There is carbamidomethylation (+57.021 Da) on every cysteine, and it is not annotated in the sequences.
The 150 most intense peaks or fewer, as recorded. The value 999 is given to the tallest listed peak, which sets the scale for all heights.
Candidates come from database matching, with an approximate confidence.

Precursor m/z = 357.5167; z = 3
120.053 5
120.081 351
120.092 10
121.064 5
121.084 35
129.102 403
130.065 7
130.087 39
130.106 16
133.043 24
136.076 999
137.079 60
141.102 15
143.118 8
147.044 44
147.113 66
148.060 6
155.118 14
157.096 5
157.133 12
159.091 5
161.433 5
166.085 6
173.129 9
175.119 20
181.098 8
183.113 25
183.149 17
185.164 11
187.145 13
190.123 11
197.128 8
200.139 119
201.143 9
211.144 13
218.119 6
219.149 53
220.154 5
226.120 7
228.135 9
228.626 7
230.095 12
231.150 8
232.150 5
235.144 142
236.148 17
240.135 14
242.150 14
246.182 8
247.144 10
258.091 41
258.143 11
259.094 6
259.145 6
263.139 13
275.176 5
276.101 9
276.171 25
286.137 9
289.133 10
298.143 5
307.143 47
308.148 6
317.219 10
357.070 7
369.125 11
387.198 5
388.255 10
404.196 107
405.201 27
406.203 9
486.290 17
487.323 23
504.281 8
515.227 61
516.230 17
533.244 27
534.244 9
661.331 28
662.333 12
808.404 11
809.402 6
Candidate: YVFKEPCK
Confidence: 0.99
Lower-ranked matches: none close
Chemical formula: C50H75N11O13S | Theoretical neutral mass: 1069.5267 Da | Precursor error: +1.5 ppm | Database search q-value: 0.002 | Organism: Gallus gallus | Neutral mass: 1069.528 Da
Fragment annotation:
immonium F: 120.081
immonium F 13C: 121.084
y1-18: 129.102
y1-17: 130.087
y1-18 13C: 130.106
immonium C(cam): 133.043
immonium Y: 136.076
immonium Y 13C: 137.079
y1: 147.113
internal VF-28: 219.149
internal VF-28 13C: 220.154
internal PC-28: 230.095
a2: 235.144
a2 13C: 236.148
internal KE-18: 240.135
internal VF: 247.144
internal PC: 258.091
internal KE: 258.143
internal PC 13C: 259.094
b2: 263.139
internal FK: 276.171
y2-18: 289.133
y2: 307.143
y2 13C: 308.148
y3: 404.196
y3 13C: 405.201
y3 13C2: 406.203
internal VFKE: 504.281
y4-18: 515.227
y4-18 13C: 516.230
y5: 661.331
y5 13C: 662.333
y6: 808.404
y6 13C: 809.402

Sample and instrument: Source species: Gallus gallus. The sample: material: enrichment culture cell pellet from caecal digesta; treatment: 13C-labelled myo-inositol, 1 mM; dose: 1 mM; time: 8 hour incubation; medium: anaerobic minimal medium, 39 °C. Proteolytic enzyme: trypsin. The instrument in this experiment was Q Exactive HF; ions were fragmented by HCD.